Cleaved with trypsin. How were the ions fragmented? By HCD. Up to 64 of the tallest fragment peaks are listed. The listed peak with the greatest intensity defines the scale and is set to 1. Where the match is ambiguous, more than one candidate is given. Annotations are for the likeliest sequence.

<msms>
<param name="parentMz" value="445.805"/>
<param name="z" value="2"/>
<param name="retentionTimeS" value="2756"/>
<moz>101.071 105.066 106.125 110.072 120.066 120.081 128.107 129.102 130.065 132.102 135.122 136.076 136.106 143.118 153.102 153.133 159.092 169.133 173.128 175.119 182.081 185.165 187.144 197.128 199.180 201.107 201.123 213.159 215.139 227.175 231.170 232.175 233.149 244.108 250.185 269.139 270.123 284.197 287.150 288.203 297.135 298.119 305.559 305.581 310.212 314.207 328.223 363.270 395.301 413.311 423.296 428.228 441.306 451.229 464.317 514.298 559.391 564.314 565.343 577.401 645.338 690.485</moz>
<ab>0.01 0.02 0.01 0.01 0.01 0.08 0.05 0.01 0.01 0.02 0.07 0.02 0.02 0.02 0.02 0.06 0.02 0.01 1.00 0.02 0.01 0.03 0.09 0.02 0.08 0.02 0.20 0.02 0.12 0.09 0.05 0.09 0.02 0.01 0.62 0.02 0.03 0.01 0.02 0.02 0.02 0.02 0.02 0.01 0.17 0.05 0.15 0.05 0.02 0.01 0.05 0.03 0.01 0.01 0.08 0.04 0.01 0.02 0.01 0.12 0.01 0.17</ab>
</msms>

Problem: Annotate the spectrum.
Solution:
153.133: y1 +K[Label:13C(6)]
250.185: y2 +P
363.270: y3 +I
464.317: y4 +T
577.401: y5 +L
690.485: y6 +I
201.123: b2 +SI
314.207: b3 +I
135.122: y1-H2O
136.106: y1-NH3
232.175: y2-H2O
559.391: y5-H2O
173.128: a2
187.144: internal LT-CO
197.128: internal LT-H2O
199.180: internal II-CO
215.139: internal LT
227.175: internal II
310.212: internal ILT-H2O
328.223: internal ILT
441.306: internal IILT

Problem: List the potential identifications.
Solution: SIILTIPK[Label:13C(6)]
Reliability: 99%
Next best: nothing close

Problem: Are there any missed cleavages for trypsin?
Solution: No missed sites.